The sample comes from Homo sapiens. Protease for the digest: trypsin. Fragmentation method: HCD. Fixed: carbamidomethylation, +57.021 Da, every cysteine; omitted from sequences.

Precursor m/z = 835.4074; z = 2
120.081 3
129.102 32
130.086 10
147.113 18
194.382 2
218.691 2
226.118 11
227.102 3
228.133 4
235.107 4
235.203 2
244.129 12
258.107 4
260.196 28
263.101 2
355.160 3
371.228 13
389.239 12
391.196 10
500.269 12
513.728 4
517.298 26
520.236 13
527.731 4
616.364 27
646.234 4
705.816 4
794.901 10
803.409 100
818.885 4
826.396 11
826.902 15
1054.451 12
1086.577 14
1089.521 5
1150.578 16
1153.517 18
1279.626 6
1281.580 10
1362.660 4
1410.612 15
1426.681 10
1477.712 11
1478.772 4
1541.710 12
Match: KDFESSM(ox)NVVQEIK (near certain, 99%)
Modified residues: oxidation on M7; Bond coverage: 9 of 13; Taxon: Homo sapiens; Neutral mass: 1668.800 Da
Fragment matches:
120.081 3 F immonium
129.102 32 y1-H2O
130.086 10 y1-NH3
147.113 18 y1
194.382 2 none
218.691 2 none
226.118 11 b2-H2O
227.102 3 b2-NH3
228.133 4 int VQ
235.107 4 int DF-CO
235.203 2 none
244.129 12 b2
258.107 4 int QE
260.196 28 y2
263.101 2 int DF
355.160 3 none
371.228 13 y3-H2O
389.239 12 y3
391.196 10 b3
500.269 12 y4-NH3
513.728 4 none
517.298 26 y4
520.236 13 b4
527.731 4 b9++
616.364 27 y5
646.234 4 none
705.816 4 b12++
794.901 10 none
803.409 100 precursor-CH4SO++
818.885 4 none
826.396 11 precursor-H2O++
826.902 15 precursor-NH3++
1054.451 12 b9
1086.577 14 y10-CH4SO
1089.521 5 b10-CH4SO
1150.578 16 y10
1153.517 18 b10
1279.626 6 y11
1281.580 10 b11
1362.660 4 none
1410.612 15 b12
1426.681 10 y12
1477.712 11 y13-CH4SO
1478.772 4 none
1541.710 12 y13